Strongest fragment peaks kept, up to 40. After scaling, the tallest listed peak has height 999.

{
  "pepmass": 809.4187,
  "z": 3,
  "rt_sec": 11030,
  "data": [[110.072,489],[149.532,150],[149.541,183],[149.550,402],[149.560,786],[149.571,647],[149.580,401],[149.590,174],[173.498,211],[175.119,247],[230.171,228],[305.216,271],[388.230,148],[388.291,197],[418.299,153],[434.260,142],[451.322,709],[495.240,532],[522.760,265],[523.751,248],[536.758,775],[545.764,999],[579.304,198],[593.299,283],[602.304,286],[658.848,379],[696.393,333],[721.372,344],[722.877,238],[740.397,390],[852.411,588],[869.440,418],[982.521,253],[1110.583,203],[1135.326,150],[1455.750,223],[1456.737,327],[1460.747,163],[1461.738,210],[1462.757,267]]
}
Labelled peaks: y1 (451.32), y3 (740.40), y4 (869.44), y5 (982.52), y6 (1110.58), b1 (434.26), b4 (721.37), b5 (852.41), b6 2+ (495.24), b7 2+ (545.76), b8 2+ (602.30), b9 2+ (658.85), b10 2+ (722.88), b7-H2O 2+ (536.76), b8-H2O 2+ (593.30), imm(H) (110.07), intact tag (305.22)
Proposed sequence: (+304.21)-EASEMHTLLQLEC(+57.02)EK(+304.21) (confidence 90%)
Chemical formula: C91[13C]14H174N22[15N]4O34S2 | Theoretical neutral mass: 2425.2478 Da | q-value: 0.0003 | Precursor neutral mass: 2425.234 Da

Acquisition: Derived from Mus musculus. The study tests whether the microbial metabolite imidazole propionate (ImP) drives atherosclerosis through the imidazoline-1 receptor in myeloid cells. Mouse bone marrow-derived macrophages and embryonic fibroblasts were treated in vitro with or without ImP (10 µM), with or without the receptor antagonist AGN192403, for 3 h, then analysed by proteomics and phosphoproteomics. The proteins were cleaved with trypsin. The spectra come from Orbitrap Fusion, and fragmentation was by HCD.